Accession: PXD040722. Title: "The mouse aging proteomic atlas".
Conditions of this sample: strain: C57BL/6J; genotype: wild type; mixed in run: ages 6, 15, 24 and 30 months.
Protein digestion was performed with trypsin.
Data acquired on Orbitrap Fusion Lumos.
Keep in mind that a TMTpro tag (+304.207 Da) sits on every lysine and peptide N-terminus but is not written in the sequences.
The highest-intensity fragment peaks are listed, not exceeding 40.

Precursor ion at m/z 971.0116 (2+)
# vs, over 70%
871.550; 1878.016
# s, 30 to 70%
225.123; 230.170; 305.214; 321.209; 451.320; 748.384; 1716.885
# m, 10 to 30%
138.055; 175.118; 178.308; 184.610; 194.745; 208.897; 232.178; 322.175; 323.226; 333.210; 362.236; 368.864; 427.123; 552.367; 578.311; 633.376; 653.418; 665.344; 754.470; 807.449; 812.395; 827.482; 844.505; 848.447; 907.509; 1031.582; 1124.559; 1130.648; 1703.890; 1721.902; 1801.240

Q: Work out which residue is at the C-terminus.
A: Residue: lysine (K).

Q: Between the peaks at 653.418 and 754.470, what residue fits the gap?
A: The gap equals 101.052 and corresponds to threonine (T), which has a residue mass of 101.048.

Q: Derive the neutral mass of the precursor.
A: The calculation (m/z − 1.00728) × 2 returns 1940.009 Da.

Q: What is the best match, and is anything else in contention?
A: GSESM[+15.9949]VFETTTK, near certain

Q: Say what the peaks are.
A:
  451.320 y1
  305.214 whole tag
  748.384 b5-CH4SO
  665.344 b4
  362.236 b1
  653.418 y3
  552.367 y2
  578.311 b3
  754.470 y4

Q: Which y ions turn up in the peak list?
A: y1, y2, y3 and y4.

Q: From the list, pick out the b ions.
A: b1, b3 and b4.

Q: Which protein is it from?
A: Nuclear pore complex protein Nup133 (Nup133, Q8R0G9), residues 497 to 508.